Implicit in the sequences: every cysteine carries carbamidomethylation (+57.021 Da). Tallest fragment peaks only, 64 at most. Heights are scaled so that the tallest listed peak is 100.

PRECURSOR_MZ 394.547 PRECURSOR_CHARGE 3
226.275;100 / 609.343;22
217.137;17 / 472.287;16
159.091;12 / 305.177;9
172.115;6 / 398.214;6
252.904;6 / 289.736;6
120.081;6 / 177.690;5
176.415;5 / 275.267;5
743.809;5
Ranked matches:
- MLAAWHSIPR: 90%
Formula: C54H84N16O12S; Cleavages seen: 3 of 9; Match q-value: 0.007; Protein: Rubisco LSMT substrate-binding domain-containing protein (CHLRE_09g388500v5, A0A2K3DDP1); Organism: Chlamydomonas reinhardtii; Observed mass: 1180.619 Da
Fragment ions: {"472.287": "y4+", "609.343": "y5+", "305.177": "y5++", "398.214": "y6++", "217.137": "a2+", "159.091": "immonium W"}

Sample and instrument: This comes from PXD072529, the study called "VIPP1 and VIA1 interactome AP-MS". Species listed for the study: Synechocystis sp. PCC 6803 and Chlamydomonas reinhardtii. Sample details: extract: co-immunoprecipitation eluate, in-gel trypsin digest. The protease used was trypsin. Fragmented by HCD.